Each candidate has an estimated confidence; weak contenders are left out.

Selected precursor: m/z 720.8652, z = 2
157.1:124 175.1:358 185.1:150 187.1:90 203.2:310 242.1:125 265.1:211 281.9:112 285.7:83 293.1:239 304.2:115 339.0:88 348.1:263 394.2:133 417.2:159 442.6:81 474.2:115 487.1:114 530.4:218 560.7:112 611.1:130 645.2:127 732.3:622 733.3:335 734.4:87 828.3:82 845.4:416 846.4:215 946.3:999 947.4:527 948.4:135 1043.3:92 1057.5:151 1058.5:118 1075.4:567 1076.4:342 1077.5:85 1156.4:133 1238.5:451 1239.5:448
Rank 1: TTYETLSDLIER
Estimated confidence: 99%
Modifications: none
Theoretical neutral mass: 1439.7144 Da
Precursor error: +1.0 ppm
Explained intensity: 72%
Cleavages seen: 9 of 11
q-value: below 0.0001
Protein's organism: Filifactor alocis
Neutral mass: 1439.716 Da
Residues whose order the peaks leave open: E11-R12
Peak labels: 304.2 (y_2+ +ER); 417.2 (y_3+ +I); 530.4 (y_4+ +L); 645.2 (y_5+ +D); 732.3 (y_6+ +S); 845.4 (y_7+ +L); 946.3 (y_8+ +T); 474.2 (y_8++); 1075.4 (y_9+ +E); 1238.5 (y_10+ +Y); 203.2 (b_2+ +TT); 157.1 (y_1-H2O+); 828.3 (y_7-NH3+); 1057.5 (y_9-H2O+); 185.1 (b_2-H2O+); 348.1 (b_3-H2O+); 175.1 (y_1+ or a_2+); 733.3 (y_6+ 13C); 846.4 (y_7+ 13C); 947.4 (y_8+ 13C); 1076.4 (y_9+ 13C)

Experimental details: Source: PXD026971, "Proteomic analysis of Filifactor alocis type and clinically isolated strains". Material from Filifactor alocis was analysed. The peptides come from proteins digested with trypsin. Precursors were fragmented using HCD; instrument: Orbitrap Fusion. MS2 resolution: low (0.5 m/z tolerance).